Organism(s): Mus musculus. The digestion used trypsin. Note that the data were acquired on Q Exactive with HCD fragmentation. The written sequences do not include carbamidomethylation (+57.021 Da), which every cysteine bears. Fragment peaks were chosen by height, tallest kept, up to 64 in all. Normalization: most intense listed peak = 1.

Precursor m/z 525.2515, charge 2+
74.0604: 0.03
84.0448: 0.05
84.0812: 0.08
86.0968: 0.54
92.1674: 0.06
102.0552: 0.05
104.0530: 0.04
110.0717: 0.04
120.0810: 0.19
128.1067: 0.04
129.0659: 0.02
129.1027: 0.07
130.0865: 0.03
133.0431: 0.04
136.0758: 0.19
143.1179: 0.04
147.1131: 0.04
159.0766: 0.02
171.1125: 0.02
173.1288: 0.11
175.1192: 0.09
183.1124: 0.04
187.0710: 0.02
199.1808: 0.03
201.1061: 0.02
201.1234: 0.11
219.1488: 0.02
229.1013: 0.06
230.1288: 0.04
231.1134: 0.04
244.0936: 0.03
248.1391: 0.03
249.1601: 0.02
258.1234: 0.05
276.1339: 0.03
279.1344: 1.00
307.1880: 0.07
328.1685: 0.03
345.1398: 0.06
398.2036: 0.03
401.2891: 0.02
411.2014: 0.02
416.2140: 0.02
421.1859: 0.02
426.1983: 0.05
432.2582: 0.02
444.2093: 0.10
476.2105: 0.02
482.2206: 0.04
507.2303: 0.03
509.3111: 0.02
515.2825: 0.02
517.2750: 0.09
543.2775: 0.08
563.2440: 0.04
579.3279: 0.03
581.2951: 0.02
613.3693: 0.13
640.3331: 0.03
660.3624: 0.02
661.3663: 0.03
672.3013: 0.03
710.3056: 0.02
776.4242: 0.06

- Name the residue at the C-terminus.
  Tyrosine, symbol Y.

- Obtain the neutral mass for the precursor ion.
  First m/z − 1.00728, then × 2: 1048.488 Da.

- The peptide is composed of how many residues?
  10 residues long.

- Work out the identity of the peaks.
  279.1344 -> y2, 507.2303 -> y4, 201.1234 -> b2, 444.2093 -> b5, 543.2775 -> b6, 640.3331 -> b7, 183.1124 -> b2-18, 426.1983 -> b5-18, 173.1288 -> a2, 416.2140 -> a5, 515.2825 -> a6, 244.0936 -> internal GAD, 328.1685 -> internal VPM, 345.1398 -> internal TGAD, 74.0604 -> Imm-T, 104.0530 -> Imm-M, 136.0758 -> Imm-Y

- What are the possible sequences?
    VTGADVPMPY (prob. 98%)